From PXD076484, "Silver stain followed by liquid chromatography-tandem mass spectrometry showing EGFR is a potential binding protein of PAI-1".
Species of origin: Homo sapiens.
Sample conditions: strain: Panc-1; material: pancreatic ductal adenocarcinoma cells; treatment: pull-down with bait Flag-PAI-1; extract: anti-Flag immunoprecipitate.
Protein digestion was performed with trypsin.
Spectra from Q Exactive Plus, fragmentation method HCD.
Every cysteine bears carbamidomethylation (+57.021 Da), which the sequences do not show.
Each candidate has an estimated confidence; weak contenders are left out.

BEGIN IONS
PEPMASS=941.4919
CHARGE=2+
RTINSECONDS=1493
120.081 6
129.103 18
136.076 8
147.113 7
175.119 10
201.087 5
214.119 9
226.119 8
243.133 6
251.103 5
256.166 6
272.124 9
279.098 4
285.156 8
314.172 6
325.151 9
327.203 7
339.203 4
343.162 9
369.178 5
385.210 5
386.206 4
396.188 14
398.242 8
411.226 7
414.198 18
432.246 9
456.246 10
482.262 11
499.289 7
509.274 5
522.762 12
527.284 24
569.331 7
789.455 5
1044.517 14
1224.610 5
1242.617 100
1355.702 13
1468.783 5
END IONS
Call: EAAAALLPTPPCESLVSR [high, 90%]
Elemental formula: C81H136N22O27S
Precursor error: +1.4 ppm
Matched intensity: 68%
Cleavages seen: 8 of 17
Source protein: Zinc finger ZZ-type and EF-hand domain-containing protein 1 (ZZEF1, O43149)
Position in protein: 58-75
Precursor neutral mass: 1880.969 Da
Order not shown by the fragments: E1-A2, P8-T9, P10-S17
What each peak is: 175.119 y1 +R, 1044.517 y9, 522.762 y9²⁺, 1242.617 y11 +PT, 1355.702 y12 +L, 1468.783 y13 +L, 201.087 b2 +EA, 272.124 b3 +A, 343.162 b4 +A, 414.198 b5 +A, 527.284 b6 +L, 1224.610 y11-H2O, 325.151 b4-H2O, 396.188 b5-H2O, 509.274 b6-H2O, 386.206 a5, 499.289 a6, 214.119 internal-AAA, 256.166 internal-AAL, 285.156 internal-AAAA, 327.203 internal-AAAL